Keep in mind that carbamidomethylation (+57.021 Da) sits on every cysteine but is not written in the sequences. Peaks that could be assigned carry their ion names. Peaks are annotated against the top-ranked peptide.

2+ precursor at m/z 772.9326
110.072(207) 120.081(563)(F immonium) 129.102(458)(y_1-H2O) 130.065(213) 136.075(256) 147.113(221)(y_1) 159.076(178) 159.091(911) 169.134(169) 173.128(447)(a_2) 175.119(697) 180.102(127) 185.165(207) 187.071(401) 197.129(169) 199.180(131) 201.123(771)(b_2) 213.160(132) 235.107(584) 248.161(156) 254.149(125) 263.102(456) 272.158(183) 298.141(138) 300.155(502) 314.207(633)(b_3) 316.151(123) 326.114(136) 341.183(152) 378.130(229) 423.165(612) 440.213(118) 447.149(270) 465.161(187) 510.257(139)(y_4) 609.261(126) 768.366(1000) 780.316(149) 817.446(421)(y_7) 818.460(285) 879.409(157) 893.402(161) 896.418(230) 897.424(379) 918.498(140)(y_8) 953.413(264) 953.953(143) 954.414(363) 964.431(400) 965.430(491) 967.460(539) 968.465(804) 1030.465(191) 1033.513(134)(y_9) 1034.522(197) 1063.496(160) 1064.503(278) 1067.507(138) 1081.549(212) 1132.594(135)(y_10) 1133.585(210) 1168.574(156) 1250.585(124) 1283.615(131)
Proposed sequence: SILVVDTPPIFESK
Estimated probability: 99%
PTMs: none | Molecular formula: C72H117N15O22 | Theoretical neutral mass: 1543.8498 Da | Share of listed intensity explained: 21% | Bond coverage: 8 of 13 | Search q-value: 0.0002 | Observed mass: 1543.851 Da | Order taken from the database: S1-I2, P8-I10, F11-S13
Probable second peptide in the scan: DFDSLAQPSFFDR (2+, m/z 772.85): y_1 175.119, b_2 263.102, b_3 378.130, b_4 465.161, y_6 768.366, y_8 967.460

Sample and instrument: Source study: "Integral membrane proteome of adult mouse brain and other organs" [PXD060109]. Species of origin: Mus musculus. The enzyme used for digestion was trypsin.